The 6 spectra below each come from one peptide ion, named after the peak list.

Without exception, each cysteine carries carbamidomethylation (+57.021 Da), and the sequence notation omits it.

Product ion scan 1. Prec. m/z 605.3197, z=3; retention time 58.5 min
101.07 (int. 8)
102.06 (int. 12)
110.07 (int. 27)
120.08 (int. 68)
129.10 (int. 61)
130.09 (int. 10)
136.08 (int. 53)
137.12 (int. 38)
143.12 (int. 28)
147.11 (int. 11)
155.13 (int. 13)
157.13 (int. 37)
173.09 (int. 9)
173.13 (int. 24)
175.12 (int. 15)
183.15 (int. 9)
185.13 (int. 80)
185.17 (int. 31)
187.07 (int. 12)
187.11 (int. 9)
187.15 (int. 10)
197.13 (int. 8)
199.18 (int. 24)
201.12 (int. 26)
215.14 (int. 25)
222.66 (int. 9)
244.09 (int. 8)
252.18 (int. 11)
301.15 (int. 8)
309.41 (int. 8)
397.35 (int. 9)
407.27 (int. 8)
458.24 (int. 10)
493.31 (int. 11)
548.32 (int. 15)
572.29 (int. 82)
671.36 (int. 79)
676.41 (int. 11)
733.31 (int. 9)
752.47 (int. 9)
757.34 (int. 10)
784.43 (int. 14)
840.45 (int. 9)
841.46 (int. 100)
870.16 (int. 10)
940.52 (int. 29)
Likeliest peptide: AINCATSGVVGLVNCLR[Label:13C(6)15N(4)]
Estimated probability: 0.90
PTMs: a heavy SILAC label on R17 | Precursor error: +8.7 ppm | Matched intensity: 40% | Bonds covered: 7 of 16 | Protein: Fatty acid synthase (FASN, P49327)
Assignments:
  157.13 a2
  185.13 b2
  458.24 y3
  572.29 y4
  671.36 y5
  757.34 b8-H2O
  784.43 y6
  841.46 y7
  940.52 y8

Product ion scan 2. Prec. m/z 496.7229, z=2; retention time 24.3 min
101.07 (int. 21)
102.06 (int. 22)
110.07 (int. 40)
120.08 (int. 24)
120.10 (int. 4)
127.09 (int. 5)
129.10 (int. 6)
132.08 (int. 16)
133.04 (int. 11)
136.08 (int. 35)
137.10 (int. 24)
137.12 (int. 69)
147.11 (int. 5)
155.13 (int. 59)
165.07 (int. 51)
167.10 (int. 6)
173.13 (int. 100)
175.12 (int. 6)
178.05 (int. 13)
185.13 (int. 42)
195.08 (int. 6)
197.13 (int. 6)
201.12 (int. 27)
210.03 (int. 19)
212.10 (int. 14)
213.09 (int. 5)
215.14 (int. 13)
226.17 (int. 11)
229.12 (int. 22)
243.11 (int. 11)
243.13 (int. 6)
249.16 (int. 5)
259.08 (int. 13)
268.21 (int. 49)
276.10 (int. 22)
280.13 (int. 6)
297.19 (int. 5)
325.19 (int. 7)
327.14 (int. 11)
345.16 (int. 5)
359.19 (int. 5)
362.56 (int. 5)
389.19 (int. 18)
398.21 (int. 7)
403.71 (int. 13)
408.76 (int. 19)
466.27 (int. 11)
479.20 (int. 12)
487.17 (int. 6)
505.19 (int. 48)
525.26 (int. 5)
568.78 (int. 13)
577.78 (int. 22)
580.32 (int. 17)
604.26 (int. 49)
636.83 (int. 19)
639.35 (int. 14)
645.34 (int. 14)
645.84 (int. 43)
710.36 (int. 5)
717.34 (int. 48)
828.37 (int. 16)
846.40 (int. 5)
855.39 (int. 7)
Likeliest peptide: M[Oxidation]QLVCCR[Label:13C(6)15N(4)]
Estimated probability: 0.99
PTMs: oxidation on M1 and a heavy SILAC label on R7 | Precursor error: +3.6 ppm | Matched intensity: 25% | Bonds covered: 5 of 6 | Protein: DNA-dependent protein kinase catalytic subunit (PRKDC, P78527)
Assignments:
  101.07 imm Q
  133.04 imm C(cam)
  185.13 y1
  212.10 b2-CH4SO
  259.08 b2-NH3
  276.10 b2
  325.19 b3-CH4SO
  345.16 y2
  389.19 b3
  505.19 y3
  604.26 y4
  717.34 y5
  828.37 y6-NH3

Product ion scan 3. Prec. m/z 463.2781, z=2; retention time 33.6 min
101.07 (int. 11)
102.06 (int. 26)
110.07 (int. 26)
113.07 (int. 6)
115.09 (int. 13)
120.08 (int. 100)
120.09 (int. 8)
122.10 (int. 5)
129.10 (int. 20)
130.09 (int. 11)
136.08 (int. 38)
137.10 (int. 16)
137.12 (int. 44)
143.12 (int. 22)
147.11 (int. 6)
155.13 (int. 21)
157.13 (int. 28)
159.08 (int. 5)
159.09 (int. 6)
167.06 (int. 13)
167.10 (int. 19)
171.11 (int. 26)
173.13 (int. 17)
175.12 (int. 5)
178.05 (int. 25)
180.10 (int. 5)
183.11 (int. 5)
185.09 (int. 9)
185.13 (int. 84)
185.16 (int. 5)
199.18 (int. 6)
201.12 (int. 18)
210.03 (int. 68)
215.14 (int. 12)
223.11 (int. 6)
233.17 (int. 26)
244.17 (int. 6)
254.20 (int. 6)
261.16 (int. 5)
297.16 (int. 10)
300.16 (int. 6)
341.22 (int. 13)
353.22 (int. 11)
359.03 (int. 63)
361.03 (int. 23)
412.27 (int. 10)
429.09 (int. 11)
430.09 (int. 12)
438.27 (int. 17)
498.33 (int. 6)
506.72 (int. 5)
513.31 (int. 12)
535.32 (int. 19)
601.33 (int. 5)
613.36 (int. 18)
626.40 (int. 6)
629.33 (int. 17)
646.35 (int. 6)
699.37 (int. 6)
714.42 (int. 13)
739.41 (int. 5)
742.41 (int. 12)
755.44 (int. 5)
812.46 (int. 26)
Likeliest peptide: LGELTGTVK[Label:13C(6)15N(2)]
Estimated probability: 0.90
PTMs: a heavy SILAC label on K9 | Precursor error: +4.9 ppm | Matched intensity: 19% | Bonds covered: 7 of 8 | Protein: Mitochondrial import inner membrane translocase subunit TIM44 (TIMM44, O43615)
Assignments:
  102.06 imm E
  137.12 y1-H2O
  143.12 a2
  155.13 y1
  171.11 b2
  254.20 y2
  300.16 b3
  412.27 y4
  513.31 y5
  626.40 y6
  755.44 y7
  812.46 y8

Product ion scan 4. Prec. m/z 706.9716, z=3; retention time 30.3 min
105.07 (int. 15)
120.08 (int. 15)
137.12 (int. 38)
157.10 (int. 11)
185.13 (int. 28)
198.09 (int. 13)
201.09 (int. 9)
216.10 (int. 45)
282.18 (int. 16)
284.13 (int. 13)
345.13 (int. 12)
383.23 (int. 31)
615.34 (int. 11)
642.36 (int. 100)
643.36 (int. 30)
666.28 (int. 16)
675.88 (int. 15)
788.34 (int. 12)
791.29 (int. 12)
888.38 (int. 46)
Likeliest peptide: SQEATEAAPSCVGDM[Oxidation]ADTPR[Label:13C(6)15N(4)]
Estimated probability: 0.90
PTMs: oxidation on M15 and a heavy SILAC label on R20 | Precursor error: +2.9 ppm | Matched intensity: 47% | Bonds covered: 6 of 19 | Protein: Septin-9 (SEPTIN9, Q9UHD8)
Assignments:
  157.10 VG internal
  185.13 y1
  198.09 b2-H2O
  201.09 EA internal
  216.10 b2
  282.18 y2
  383.23 y3
  666.28 y12(2+)
  788.34 b8
  888.38 y8

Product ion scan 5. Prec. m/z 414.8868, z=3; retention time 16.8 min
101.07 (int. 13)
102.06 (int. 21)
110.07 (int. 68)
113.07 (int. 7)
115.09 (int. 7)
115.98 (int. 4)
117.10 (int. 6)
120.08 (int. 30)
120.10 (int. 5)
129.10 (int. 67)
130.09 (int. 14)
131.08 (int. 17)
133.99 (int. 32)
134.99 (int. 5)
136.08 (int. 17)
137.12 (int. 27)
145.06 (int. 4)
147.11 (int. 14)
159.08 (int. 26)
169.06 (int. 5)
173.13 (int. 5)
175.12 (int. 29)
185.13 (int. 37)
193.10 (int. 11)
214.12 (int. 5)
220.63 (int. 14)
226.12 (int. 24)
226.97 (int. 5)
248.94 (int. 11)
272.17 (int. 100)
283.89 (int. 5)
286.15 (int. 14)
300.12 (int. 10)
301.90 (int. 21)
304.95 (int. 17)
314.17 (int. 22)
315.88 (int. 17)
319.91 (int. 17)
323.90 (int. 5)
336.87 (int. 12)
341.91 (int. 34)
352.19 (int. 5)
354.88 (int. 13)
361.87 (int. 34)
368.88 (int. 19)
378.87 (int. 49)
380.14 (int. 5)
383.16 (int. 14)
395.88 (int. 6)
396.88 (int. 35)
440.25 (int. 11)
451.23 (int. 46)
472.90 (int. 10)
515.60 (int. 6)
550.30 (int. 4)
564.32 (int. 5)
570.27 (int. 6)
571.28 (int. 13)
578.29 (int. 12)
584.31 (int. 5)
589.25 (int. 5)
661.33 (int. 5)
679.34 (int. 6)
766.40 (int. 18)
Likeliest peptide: GQR[Label:13C(6)15N(4)]PETLHER[Label:13C(6)15N(4)]
Estimated probability: 0.99
PTMs: a heavy SILAC label on R3 and a heavy SILAC label on R10 | Precursor error: +0.5 ppm | Matched intensity: 25% | Bonds covered: 7 of 9 | Protein: Sigma intracellular receptor 2 (TMEM97, Q5BJF2)
Assignments:
  101.07 imm Q
  102.06 imm E
  110.07 imm H
  169.06 b2-NH3
  185.13 y1
  226.12 y3(2+)
  314.17 y2
  352.19 b3
  395.88 y9(3+)
  451.23 y3
  550.30 a5
  564.32 y4
  578.29 b5
  584.31 y9-H2O(2+)
  661.33 b6-H2O
  679.34 b6

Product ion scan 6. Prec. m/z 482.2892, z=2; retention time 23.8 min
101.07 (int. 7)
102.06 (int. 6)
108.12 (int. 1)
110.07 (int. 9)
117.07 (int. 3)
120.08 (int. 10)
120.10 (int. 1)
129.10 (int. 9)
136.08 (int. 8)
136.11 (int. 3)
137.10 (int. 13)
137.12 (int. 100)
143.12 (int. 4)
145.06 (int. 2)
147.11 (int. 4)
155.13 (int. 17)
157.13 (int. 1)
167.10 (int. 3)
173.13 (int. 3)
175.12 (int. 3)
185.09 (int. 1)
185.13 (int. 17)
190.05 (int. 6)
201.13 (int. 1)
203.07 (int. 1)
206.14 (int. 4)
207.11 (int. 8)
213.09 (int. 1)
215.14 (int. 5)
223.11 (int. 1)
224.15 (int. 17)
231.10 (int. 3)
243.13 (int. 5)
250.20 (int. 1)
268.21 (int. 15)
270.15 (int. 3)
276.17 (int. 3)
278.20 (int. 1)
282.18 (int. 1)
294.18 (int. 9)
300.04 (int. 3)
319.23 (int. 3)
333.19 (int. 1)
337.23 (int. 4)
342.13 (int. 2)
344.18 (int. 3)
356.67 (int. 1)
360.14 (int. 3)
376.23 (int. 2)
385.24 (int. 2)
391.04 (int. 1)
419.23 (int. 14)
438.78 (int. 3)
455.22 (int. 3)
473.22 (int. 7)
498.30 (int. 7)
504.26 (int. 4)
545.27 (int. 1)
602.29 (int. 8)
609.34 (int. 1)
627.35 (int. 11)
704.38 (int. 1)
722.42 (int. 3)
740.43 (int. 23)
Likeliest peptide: SK[Label:13C(6)15N(2)]IETEIK[Label:13C(6)15N(2)]
Estimated probability: 0.99
PTMs: a heavy SILAC label on K2 and a heavy SILAC label on K8 | Precursor error: +2.0 ppm | Matched intensity: 54% | Bonds covered: 6 of 7 | Protein: Calcyclin-binding protein (CACYBP, Q9HB71)
Assignments:
  102.06 imm E
  137.12 y1-H2O
  155.13 y1
  206.14 b2-H2O
  224.15 b2
  250.20 y2-H2O
  268.21 y2
  319.23 b3-H2O
  337.23 b3
  342.13 ETE-H2O internal
  344.18 IET internal
  360.14 ETE internal
  438.78 y7(2+)
  473.22 IETE internal
  498.30 y4
  609.34 y5-H2O
  627.35 y5
  722.42 y6-H2O
  740.43 y6

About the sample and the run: Sample details: organism: Homo sapiens; hepatitis C virus; strain: Huh7.5; material: cell lysate streptavidin pull-down; extract: biotinylated proteins, streptavidin enrichment, in-gel trypsin digest. Cleaved with trypsin. The fragmentation method was HCD, and the measurements were made on Q Exactive.